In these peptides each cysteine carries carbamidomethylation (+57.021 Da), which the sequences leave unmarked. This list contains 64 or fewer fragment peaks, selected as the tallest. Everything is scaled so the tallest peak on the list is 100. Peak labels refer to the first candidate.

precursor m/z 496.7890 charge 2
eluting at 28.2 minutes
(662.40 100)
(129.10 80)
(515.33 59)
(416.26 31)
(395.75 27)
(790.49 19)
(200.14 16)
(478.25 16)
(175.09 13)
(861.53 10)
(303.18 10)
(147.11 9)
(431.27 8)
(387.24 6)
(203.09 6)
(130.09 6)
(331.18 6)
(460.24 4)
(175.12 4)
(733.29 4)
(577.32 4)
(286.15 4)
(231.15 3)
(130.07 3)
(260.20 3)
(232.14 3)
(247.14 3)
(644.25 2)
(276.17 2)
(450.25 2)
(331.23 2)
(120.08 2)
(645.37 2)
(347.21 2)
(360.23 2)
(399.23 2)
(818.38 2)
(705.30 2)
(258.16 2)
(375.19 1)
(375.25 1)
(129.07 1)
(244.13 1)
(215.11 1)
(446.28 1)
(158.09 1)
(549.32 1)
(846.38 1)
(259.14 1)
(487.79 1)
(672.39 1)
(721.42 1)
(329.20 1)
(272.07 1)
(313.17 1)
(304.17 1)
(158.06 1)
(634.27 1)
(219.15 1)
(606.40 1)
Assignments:
175.12 → y1
232.14 → y2
303.18 → y3
416.26 → y4
515.33 → y5
662.40 → y6
790.49 → y7
395.75 → y7^2+
861.53 → y8
431.27 → y8^2+
203.09 → b2
331.18 → b3
478.25 → b4
577.32 → b5
158.09 → y1-17
215.11 → y2-17
286.15 → y3-17
399.23 → y4-17
645.37 → y6-17
387.24 → y7-17^2+
313.17 → b3-18
460.24 → b4-18
672.39 → b6-18
175.09 → a2
450.25 → a4
549.32 → a5
487.79 → p-18^2+
129.07 → internal AG
200.14 → internal AK
219.15 → internal FV-28
247.14 → internal FV
276.17 → internal KF
347.21 → internal AKF
360.23 → internal FVI
446.28 → internal AKFV
120.08 → imm F
ID: MAKFVIAGR
Estimated confidence: 99%
Precursor error: -0.3 ppm
Matched intensity: 74%
Residues whose order the peaks leave open: none

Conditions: Sample details: run type: standard. Fragmentation type: HCD. The sample consists of synthetic peptides.